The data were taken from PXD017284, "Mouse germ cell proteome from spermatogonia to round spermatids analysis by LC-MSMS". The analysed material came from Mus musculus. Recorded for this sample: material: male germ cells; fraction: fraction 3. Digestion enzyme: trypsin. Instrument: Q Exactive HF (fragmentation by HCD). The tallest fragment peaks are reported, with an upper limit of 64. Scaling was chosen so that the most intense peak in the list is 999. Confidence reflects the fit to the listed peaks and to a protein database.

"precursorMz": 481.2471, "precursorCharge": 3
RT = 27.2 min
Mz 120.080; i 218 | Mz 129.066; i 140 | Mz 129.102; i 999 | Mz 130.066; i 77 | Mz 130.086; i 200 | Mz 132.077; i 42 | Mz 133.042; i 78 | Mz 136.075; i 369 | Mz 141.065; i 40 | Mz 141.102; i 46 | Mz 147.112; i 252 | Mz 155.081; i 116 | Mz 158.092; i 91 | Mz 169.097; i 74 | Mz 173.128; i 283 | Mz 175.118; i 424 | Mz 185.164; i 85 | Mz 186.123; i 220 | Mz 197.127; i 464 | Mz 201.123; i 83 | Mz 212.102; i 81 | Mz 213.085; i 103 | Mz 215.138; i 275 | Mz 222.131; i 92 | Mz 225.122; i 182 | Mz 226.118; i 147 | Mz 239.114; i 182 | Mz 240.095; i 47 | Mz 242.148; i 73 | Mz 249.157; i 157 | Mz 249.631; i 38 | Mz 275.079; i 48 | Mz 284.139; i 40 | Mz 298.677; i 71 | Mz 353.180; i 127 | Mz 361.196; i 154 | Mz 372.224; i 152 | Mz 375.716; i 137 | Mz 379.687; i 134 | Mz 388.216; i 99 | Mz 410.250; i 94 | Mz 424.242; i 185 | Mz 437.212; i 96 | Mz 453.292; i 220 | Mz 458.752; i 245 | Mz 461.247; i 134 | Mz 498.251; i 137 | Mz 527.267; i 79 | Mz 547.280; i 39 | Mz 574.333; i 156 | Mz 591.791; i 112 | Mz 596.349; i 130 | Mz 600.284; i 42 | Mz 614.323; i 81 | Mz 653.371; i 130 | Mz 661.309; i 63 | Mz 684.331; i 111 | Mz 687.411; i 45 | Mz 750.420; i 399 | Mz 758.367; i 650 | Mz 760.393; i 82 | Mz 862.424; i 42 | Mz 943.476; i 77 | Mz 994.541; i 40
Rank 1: ELQQGKPYHWR
Probability correct: 0.99
Mass error: -4.7 ppm
Explained intensity: 28%
Cleavages seen: 6 of 10
Source protein: E3 ubiquitin-protein ligase HECTD1 (Hectd1, Q69ZR2)
Protein's organism: Mus musculus
Observed mass: 1440.719 Da
Annotation:
Imm-Y	136.075
y1-NH3	158.092
y1	175.118
a2	215.138
b2-H2O	225.122
y3^2+	249.631
b3-H2O	353.180
y2	361.196
y5^2+	379.687
y3	498.251
y9-NH3^2+	591.791
y4	661.309
y5	758.367
y7	943.476